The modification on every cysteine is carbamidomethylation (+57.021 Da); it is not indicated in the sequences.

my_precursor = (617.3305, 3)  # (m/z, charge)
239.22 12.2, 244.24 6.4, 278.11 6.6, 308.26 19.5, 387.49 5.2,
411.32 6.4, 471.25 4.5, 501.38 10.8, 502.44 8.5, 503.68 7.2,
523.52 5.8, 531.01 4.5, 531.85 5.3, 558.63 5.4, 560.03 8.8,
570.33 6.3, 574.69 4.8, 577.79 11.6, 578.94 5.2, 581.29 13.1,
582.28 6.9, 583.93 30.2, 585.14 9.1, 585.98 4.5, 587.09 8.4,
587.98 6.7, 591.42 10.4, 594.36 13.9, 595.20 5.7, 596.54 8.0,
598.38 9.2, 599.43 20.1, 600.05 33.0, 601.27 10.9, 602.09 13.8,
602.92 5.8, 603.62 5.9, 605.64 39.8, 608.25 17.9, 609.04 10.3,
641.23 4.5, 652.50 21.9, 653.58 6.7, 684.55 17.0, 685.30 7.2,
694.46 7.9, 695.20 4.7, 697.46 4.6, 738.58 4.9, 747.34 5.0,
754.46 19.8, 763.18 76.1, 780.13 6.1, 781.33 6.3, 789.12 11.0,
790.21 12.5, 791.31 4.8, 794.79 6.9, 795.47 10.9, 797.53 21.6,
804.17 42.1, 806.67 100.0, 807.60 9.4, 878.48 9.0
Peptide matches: {"THSHTIKSHHNVGGLPK": 0.99}
Modified residues: none
Calculated mass: 1848.9707 Da
Mass error: -0.6 ppm
Intensity explained: 38%
Bonds covered: 10 of 16
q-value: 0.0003
Residues whose order the peaks leave open: T1-H2, T5-K7, S8-H9, P16-K17
Explained peaks: 239.22: b2, 244.24: y2, 411.32: y8 2+, 471.25: y5, 523.52: y10 2+, 570.33: y6, 583.93: b10 2+ or y16 3+, 684.55: y7, 694.46: y13 2+, 747.34: b14 2+, 763.18: y14 2+, 804.17: b15 2+, 806.67: y15 2+

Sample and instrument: Species of origin: Oryza sativa. The digest was prepared with trypsin. The data come from LTQ Orbitrap. Low-resolution MS/MS; allow 0.5 m/z on fragment masses.